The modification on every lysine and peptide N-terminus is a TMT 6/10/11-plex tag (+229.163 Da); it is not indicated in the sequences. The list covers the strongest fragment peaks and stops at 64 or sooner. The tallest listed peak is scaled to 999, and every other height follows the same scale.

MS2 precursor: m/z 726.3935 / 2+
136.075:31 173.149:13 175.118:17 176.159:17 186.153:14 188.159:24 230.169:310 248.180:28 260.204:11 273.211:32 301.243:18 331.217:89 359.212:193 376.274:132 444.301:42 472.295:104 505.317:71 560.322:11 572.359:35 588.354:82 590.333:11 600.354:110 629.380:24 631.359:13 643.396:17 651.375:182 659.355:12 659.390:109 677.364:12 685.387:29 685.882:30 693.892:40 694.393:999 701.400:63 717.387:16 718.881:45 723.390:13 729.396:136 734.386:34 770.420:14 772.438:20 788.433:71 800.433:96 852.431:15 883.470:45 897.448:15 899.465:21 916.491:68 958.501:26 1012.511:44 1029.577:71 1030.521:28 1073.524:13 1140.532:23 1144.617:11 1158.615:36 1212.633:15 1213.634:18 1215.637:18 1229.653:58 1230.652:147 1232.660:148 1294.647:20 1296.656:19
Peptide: ELQEAM(ox)EK
Confidence: very strong
Other contenders: none close
Elemental formula: C56[13C]8H108N12[15N]2O21S
Share of listed intensity explained: 69%
Bonds covered: 7 of 7
Annotation:
| m/z | ion |
|---|---|
| 230.17 | intact tag |
| 331.22 | a1 |
| 359.21 | b1 |
| 376.27 | y1 |
| 444.30 | a2 |
| 472.30 | b2 |
| 505.32 | y2 |
| 572.36 | a3 |
| 588.35 | y3-CH4SO |
| 600.35 | b3 |
| 659.39 | y4-CH4SO |
| 694.39 | precursor-CH4SO(2+) |
| 701.40 | a4 |
| 717.39 | precursor-H2O(2+) |
| 723.39 | y4 |
| 729.40 | b4 |
| 772.44 | a5 |
| 788.43 | y5-CH4SO |
| 800.43 | b5 |
| 852.43 | y5 |
| 883.47 | b6-CH4SO |
| 916.49 | y6-CH4SO |
| 1012.51 | b7-CH4SO |
| 1029.58 | y7-CH4SO |

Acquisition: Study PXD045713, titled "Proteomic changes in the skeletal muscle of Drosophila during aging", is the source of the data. Species sampled: Drosophila melanogaster. Recorded for this sample: run type: fraction series; strain: w1118; material: thorax (skeletal muscle), male; mixed conditions: age 1 week and 8 weeks; fraction: 5. Proteolysis: trypsin. The instrument in this experiment was Orbitrap Fusion; ions were fragmented by HCD.